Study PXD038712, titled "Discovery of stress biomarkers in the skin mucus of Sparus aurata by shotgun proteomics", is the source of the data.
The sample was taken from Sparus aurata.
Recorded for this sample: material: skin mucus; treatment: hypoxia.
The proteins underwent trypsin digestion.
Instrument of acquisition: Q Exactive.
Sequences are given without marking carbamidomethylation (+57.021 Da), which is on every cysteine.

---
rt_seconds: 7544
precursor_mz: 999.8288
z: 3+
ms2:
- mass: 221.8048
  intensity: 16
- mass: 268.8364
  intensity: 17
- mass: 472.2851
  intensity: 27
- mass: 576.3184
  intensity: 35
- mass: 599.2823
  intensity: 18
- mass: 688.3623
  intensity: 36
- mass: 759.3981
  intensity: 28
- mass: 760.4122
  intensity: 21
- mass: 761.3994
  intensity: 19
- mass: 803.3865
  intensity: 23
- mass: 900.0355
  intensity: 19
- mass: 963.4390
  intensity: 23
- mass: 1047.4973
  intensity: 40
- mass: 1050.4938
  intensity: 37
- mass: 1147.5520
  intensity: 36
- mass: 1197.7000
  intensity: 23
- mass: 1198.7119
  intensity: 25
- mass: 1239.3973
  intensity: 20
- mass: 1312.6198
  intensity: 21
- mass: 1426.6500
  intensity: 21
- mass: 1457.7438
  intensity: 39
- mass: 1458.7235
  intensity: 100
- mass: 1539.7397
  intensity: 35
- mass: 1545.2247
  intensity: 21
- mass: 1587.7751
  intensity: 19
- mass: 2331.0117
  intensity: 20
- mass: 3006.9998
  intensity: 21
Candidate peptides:
* ADHQPLTEASYVNIPTIALCN[Deamidated]TDSPLR (0.90)
PTMs: deamidation on N21 | Calculated mass: 2996.4550 Da | Mass error: +3.2 ppm | Explained intensity: 47% | Cleavages seen: 9 of 26 | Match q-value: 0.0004 | Protein's organism: Sparus aurata | Order taken from the database: A1-A9, Y11-V12, P15-I17, A18-C20, T22-D23, S24-R27
Peak identities: 472.2851 y4 | 688.3623 y6 | 803.3865 y7 | 963.4390 b9 | 1050.4938 b10 | 1147.5520 y10 | 1312.6198 b12 | 1426.6500 b13 | 1458.7235 y13 | 1539.7397 b14